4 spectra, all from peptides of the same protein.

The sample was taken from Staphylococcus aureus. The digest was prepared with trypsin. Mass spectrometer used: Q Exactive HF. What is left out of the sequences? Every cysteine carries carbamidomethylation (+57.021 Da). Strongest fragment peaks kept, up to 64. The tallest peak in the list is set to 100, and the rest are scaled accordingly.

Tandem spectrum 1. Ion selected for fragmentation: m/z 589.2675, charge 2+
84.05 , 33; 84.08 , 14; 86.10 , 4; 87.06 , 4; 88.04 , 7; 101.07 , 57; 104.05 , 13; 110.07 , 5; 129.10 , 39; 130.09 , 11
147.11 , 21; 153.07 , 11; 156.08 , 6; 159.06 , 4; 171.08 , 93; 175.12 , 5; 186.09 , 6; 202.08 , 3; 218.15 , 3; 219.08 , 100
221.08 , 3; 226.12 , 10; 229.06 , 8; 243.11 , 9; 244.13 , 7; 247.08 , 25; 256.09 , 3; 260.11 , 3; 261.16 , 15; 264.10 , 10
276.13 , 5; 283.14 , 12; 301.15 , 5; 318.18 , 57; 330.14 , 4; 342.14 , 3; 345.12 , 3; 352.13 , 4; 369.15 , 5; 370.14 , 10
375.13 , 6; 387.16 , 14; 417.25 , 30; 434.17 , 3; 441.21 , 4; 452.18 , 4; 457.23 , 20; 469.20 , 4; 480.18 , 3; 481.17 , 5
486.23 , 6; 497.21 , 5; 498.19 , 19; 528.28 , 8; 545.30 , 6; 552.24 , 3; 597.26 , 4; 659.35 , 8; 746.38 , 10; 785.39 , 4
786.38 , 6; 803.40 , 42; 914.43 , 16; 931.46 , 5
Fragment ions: 147.11 y1 +K, 261.16 y2 +N, 318.18 y3 +G, 417.25 y4 +V, 545.30 y5 +Q, 659.35 y6 +N, 746.38 y7 +S, 803.40 y8 +G, 931.46 y9 +Q, 247.08 b2 +DM, 375.13 b3 +Q, 129.10 y1-H2O, 130.09 y1-NH3, 244.13 y2-NH3, 301.15 y3-NH3, 528.28 y5-NH3, 785.39 y8-H2O, 786.38 y8-NH3, 914.43 y9-NH3, 457.23 y9-H2O++, 229.06 b2-H2O, 88.04 a1, 219.08 a2, 186.09 int QG, 202.08 int SN, 243.11 int NQ, 260.11 int MQ, 330.14 int SNQ, 387.16 int QGSN, 84.05 immonium Q-NH3, 84.08 immonium K-NH3, 87.06 immonium N, 101.07 immonium Q, 104.05 immonium M
Proposed peptide: DMQGSNQVGNK
Estimated probability: 99%

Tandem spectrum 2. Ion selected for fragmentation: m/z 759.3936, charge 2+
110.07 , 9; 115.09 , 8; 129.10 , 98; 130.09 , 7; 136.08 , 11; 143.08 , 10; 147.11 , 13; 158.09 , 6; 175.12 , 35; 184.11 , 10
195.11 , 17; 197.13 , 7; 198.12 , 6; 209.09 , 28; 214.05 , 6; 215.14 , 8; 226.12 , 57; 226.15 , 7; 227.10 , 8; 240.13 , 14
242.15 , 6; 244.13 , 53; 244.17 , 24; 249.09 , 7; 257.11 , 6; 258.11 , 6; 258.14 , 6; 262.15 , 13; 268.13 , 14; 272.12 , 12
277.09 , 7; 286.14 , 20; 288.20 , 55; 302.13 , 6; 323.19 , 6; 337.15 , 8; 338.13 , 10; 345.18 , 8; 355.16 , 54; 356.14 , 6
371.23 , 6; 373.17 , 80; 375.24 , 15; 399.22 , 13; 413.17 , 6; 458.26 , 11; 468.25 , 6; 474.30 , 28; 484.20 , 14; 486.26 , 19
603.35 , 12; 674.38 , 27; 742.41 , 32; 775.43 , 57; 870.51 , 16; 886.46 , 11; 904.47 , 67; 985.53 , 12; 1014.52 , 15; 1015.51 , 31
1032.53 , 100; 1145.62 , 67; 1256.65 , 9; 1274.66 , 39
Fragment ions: 175.12 y1 +R, 262.15 y2 +S, 375.24 y3 +L, 474.30 y4 +V, 603.35 y5 +E, 674.38 y6 +A, 775.43 y7 +T, 904.47 y8 +E, 1032.53 y9 +Q, 1145.62 y10 +I, 1274.66 y11 +E, 244.13 b2 +DK, 373.17 b3 +E, 486.26 b4 +I, 1256.65 b11, 158.09 y1-NH3, 886.46 y8-H2O, 1014.52 y9-H2O, 1015.51 y9-NH3, 226.12 b2-H2O, 227.10 b2-NH3, 355.16 b3-H2O, 356.14 b3-NH3, 468.25 b4-H2O, 345.18 a3, 458.26 a4, 240.13 int KE-H2O, 242.15 int IQ, 258.11 int QE, 258.14 int KE, 302.13 int ETA, 371.23 int KEI
Proposed peptide: DKEIQETAEVLSR
Estimated probability: 99%

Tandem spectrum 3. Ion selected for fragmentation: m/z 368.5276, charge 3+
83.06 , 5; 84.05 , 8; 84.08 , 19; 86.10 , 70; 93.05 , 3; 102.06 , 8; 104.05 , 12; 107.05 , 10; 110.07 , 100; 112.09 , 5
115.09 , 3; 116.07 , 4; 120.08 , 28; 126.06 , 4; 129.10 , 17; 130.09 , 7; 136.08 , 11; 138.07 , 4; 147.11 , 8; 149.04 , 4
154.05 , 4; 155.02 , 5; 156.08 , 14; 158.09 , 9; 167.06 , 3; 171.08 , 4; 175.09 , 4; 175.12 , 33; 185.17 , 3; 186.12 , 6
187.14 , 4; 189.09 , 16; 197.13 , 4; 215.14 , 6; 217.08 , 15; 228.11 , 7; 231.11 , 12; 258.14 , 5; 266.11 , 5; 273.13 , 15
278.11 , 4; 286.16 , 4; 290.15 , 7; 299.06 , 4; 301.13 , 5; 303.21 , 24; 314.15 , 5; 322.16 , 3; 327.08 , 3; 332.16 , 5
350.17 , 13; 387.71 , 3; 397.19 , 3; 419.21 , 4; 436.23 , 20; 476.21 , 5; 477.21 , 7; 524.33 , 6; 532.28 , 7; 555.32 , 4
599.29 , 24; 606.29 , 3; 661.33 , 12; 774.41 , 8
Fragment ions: 175.12 y1 +R, 303.21 y2 +K, 532.28 y4 +ND, 661.33 y5 +E, 774.41 y6 +L, 387.71 y6++, 158.09 y1-NH3, 322.16 y5-H2O++, 84.05 immonium E-H2O, 84.08 immonium K-NH3, 86.10 immonium L/I, 102.06 immonium E, 112.09 immonium R-NH3
Proposed peptide: ISELENDKR
Estimated probability: 99%

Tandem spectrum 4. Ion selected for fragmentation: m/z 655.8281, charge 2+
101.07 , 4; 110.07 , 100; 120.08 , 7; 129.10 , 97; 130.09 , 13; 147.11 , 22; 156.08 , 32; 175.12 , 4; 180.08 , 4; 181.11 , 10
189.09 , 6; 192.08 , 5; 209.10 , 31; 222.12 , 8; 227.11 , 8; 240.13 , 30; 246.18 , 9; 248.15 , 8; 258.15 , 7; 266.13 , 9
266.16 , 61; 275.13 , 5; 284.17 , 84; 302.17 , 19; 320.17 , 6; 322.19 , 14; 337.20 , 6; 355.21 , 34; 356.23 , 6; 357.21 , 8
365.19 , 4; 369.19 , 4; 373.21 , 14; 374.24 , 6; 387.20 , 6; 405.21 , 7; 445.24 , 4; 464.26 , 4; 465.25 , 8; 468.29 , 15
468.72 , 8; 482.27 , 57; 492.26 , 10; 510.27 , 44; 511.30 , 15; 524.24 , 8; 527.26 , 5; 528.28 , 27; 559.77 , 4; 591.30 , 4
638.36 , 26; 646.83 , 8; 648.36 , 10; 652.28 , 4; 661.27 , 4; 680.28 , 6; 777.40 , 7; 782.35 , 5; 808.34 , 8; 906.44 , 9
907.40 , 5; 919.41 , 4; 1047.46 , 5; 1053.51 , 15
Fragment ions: 147.11 y1 +K, 246.18 y2 +V, 374.24 y3 +Q, 511.30 y4 +H, 648.36 y5 +H, 777.40 y6 +E, 906.44 y7 +E, 1053.51 y8 +F, 527.26 y8++, 591.30 y9++ +K, 258.15 b2 +EK, 405.21 b3 +F, 129.10 y1-H2O, 130.09 y1-NH3, 356.23 y3-H2O, 357.21 y3-NH3, 240.13 b2-H2O, 387.20 b3-H2O, 782.35 b6-H2O, 919.41 b7-H2O, 1047.46 b8-H2O, 524.24 b8-H2O++, 646.83 prec-H2O++, 365.19 int HQV, 101.07 immonium Q, 110.07 immonium H, 120.08 immonium F
Proposed peptide: EKFEEHHQVK
Estimated probability: 99%

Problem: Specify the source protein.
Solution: ATP-dependent Clp protease ATP-binding subunit ClpL (clpL, Q99R88).

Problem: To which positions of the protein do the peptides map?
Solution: DMQGSNQVGNK (20-30), DKEIQETAEVLSR (104-116), EKFEEHHQVK (277-286), ISELENDKR (339-347).

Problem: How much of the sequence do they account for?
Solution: Coverage: 43 of 701 residues, 6%.